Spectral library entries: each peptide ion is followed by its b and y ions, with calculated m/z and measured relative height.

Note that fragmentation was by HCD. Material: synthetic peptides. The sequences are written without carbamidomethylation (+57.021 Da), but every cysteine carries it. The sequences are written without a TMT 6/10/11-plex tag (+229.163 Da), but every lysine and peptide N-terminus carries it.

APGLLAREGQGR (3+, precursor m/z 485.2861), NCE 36
  568.366 [999] b4
  577.325 [929] y11^2+
  455.282 [649] b3
  301.207 [450] b1
  546.263 [360] y5
  417.220 [340] y4
  175.119 [250] y1
  640.370 [230] b11^2+
  681.450 [230] b5
  611.859 [180] b10^2+
  454.798 [140] b7^2+
  519.319 [70] b8^2+
  547.830 [70] b9^2+
  232.140 [60] y2
  752.487 [60] b6
  387.204 [50] y7^2+
  360.199 [40] y3
  443.746 [40] y8^2+
  528.799 [40] y10^2+
  351.686 [30] y6^2+
  500.288 [20] y9^2+
  773.401 [10] y7
  886.485 [10] y8

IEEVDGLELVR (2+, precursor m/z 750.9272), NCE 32
  686.420 [999] y6
  815.435 [689] b5
  1114.583 [380] b8
  175.119 [360] y1
  1158.600 [310] y10
  343.254 [240] b1
  872.456 [230] b6
  472.297 [200] b2
  387.271 [180] y3
  601.339 [180] b3
  1227.667 [170] b9
  1029.557 [160] y9
  900.515 [140] y8
  985.540 [140] b7
  1326.735 [130] b10
  700.408 [110] b4
  801.446 [80] y7
  274.187 [40] y2
  516.314 [20] y4
  629.398 [10] y5

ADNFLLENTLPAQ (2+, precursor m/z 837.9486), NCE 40
  677.346 [999] b4
  790.430 [989] b5
  147.076 [789] y1
  315.166 [729] y3
  218.114 [629] y2
  530.277 [460] b3
  903.514 [410] b6
  416.234 [360] b2
  1032.556 [260] b7
  1146.599 [140] b8
  301.207 [80] b1
  428.250 [20] y4
  1247.647 [20] b9